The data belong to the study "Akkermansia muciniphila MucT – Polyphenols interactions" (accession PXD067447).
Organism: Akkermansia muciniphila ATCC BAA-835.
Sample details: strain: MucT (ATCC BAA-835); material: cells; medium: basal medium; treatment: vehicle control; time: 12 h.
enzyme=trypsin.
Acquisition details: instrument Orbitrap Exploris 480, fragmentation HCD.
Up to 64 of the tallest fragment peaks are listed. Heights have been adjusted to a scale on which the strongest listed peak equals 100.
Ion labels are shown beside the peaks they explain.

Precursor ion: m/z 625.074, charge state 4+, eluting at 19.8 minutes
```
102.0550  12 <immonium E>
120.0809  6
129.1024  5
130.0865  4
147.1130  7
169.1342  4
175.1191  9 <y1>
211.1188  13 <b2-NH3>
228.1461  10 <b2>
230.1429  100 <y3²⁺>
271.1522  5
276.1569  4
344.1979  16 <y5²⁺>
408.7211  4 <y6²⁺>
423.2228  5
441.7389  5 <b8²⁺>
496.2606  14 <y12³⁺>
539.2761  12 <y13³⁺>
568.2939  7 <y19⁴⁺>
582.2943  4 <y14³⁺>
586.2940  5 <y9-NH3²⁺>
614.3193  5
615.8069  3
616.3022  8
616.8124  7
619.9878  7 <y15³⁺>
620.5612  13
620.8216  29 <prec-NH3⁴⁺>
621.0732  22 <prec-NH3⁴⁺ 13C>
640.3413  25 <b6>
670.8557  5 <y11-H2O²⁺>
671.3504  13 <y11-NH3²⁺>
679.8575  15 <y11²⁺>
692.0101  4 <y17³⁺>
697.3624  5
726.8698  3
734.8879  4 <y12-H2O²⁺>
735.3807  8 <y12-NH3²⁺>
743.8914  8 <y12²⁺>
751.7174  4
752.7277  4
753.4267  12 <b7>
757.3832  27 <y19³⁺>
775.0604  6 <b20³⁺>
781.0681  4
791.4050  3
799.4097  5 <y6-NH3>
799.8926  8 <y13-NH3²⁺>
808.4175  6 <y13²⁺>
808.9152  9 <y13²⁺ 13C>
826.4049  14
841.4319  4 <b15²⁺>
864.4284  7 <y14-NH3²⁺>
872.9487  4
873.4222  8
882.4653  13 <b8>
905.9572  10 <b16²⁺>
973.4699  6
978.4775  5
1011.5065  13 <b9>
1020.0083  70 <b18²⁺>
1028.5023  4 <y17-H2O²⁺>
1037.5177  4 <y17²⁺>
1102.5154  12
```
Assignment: ARPVSELEEQGLSREEIDQRR - 99%
Cleavages seen: 11 of 20
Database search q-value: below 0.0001
From protein: Leucine--tRNA ligase (leuS, B2UM29)
Location: 165-185
Species: Akkermansia muciniphila
Observed mass: 2496.267 Da